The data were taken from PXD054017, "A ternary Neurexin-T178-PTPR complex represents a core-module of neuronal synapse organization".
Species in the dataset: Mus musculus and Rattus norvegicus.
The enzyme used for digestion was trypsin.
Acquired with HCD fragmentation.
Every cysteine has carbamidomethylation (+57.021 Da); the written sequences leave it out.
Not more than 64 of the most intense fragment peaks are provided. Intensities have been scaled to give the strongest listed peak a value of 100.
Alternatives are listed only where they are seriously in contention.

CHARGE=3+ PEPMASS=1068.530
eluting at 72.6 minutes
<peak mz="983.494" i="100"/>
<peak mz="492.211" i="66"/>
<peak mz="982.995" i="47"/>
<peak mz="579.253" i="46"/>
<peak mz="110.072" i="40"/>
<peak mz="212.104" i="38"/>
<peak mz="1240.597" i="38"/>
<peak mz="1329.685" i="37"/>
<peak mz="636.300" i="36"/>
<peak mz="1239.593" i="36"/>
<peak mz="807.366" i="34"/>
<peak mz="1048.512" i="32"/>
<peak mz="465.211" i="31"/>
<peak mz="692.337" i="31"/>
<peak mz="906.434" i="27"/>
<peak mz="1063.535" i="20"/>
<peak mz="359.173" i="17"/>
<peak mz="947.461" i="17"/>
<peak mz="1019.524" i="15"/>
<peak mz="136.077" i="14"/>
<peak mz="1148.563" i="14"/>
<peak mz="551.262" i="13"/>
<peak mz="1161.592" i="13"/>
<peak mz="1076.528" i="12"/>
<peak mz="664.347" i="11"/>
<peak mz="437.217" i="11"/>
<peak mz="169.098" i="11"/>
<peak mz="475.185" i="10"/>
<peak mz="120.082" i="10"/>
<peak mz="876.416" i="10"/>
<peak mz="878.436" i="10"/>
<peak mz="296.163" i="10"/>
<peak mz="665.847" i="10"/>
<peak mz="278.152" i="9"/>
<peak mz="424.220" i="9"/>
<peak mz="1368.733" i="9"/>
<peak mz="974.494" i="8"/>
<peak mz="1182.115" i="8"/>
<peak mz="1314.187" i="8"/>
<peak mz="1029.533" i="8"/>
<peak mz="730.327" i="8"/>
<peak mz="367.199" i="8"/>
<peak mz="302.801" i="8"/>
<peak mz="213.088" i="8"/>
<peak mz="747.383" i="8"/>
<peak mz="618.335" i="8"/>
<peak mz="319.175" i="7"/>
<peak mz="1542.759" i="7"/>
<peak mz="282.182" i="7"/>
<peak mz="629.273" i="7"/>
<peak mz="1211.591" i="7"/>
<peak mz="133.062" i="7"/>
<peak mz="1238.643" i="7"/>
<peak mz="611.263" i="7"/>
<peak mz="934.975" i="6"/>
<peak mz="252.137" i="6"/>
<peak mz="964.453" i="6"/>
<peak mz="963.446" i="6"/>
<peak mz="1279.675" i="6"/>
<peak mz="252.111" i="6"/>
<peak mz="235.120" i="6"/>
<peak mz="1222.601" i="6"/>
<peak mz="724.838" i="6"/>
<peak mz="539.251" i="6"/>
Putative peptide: KSDLFQEDLYPPTAGPDPALTAEEWLSGR
ID confidence: strong
Mods: none; Elemental formula: C144H215N35O48; Calculated mass: 3202.5459 Da; Protein: Coronin-1A (Coro1a, Q91ZN1); Protein positions: 355-383; Measured neutral mass: 3202.568 Da; Stretches of unproven order: K1-F5, Q6-D8, P11-D17, P18-A19, W25-L26, S27-R29
Labelled peaks:
y19 2+ isotope 983.494
y19 2+ 982.995
b10 isotope 1240.597
y12 1329.685
b10 1239.593
y9 1048.512
y8 947.461
imm Y 136.077
y10 1161.592
b9 1076.528
imm F 120.082
y7 876.416
b5 2+ 296.163
int(PPTAG) 424.220
y19-NH3 2+ 974.494
int(PPTA) 367.199
y6 747.383
y5 618.335
y3 319.175
int(PAL) 282.182
a10 1211.591
b8 isotope 964.453
b8 963.446
int(PTAGPD) 539.251